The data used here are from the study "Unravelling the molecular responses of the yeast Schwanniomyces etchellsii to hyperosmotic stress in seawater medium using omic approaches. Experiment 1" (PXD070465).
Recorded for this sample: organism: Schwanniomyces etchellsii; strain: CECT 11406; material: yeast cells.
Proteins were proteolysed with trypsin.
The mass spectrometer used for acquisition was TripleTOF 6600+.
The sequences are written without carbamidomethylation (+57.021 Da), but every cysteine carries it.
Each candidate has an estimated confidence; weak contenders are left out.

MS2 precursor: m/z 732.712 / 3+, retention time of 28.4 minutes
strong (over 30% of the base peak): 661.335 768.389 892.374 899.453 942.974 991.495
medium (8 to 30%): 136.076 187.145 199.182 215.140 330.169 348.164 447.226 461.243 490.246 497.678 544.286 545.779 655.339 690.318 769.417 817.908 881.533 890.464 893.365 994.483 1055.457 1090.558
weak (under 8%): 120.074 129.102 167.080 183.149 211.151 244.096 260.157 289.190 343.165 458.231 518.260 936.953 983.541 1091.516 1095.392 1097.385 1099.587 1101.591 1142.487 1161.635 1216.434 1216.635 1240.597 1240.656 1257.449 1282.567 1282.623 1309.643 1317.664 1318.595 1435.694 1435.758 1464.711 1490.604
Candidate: ITPSYVAFTDEERLIGDAAK
Confidence in the match: 0.90
Molecular formula: C98H154N24O33 | Share of listed intensity explained: 54% | Backbone bonds with an ion: 11 of 19 | Precursor neutral mass: 2195.114 Da
Peak assignments: [(129.10, "y1-H2O"), (136.08, "Imm-Y"), (187.15, "a2"), (215.14, "b2"), (289.19, "y3"), (447.23, "internal PSYV"), (461.24, "y5"), (518.26, "internal PSYVA"), (544.29, "b5-H2O"), (661.34, "y18^3"), (768.39, "y14^2"), (817.91, "y15^2"), (890.46, "y16-H2O^2"), (899.45, "y16^2"), (942.97, "y17^2"), (991.50, "y18^2"), (1101.59, "y10"), (1216.64, "y11"), (1317.66, "y12"), (1464.71, "y13")]